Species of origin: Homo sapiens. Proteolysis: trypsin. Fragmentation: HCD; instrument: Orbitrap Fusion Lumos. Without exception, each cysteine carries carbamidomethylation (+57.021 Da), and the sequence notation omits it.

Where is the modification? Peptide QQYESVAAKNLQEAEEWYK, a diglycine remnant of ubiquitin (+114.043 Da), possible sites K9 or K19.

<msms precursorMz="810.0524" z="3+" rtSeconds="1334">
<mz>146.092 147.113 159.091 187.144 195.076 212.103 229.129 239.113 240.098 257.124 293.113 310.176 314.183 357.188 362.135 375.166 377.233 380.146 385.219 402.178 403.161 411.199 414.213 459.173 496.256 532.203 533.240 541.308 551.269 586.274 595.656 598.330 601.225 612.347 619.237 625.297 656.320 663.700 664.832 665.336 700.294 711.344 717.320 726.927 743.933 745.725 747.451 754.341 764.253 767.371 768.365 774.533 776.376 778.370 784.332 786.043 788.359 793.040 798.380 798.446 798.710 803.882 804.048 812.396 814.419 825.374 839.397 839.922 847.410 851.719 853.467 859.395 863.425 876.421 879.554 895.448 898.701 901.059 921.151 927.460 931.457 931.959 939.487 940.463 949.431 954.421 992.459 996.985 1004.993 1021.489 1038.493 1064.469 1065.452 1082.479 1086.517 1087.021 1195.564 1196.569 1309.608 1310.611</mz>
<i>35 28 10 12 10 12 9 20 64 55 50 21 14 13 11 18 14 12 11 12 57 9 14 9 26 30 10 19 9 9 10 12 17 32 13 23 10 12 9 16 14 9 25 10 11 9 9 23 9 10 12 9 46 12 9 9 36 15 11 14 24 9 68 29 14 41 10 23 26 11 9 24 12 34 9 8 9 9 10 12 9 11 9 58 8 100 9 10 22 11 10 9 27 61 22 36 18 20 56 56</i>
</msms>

Looking at y_6 at 825.374, y_7 at 954.421 and y_8 at 1082.479, the match is with K9, not with K19. QQYESVAAK(gg)NLQEAEEWYK, modified at K9.

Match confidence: 99%
Fragment ions:
147.113 y_1
310.176 y_2
496.256 y_3
625.297 y_4
754.341 y_5
825.374 y_6
954.421 y_7
1082.479 y_8
1195.564 y_9
1309.608 y_10
776.376 y_11++
847.410 y_13++
940.463 y_15++
1004.993 y_16++
1086.517 y_17++
257.124 b_2
1064.469 y_8-H2O
1065.452 y_8-NH3
767.371 y_11-H2O++
931.457 y_15-H2O++
239.113 b_2-H2O
240.098 b_2-NH3
402.178 b_3-H2O
403.161 b_3-NH3
532.203 b_4-NH3
619.237 b_5-NH3
717.320 b_6-H2O
788.359 b_7-H2O
859.395 b_8-H2O
551.269 b_9-H2O++
664.832 b_11-H2O++
229.129 a_2
804.048 precursor-H2O+++
293.113 internal YE
314.183 internal AK(gg)
357.188 internal K(gg)N
362.135 internal YES-H2O
380.146 internal YES
385.219 internal AAK(gg)
459.173 internal EAEE
541.308 internal AK(gg)NL
598.330 internal K(gg)NLQ
159.091 imm(W)
931.959 y_15-H2O++ M+1
1087.021 y_17++ M+1
1196.569 y_9 M+1
1310.611 y_10 M+1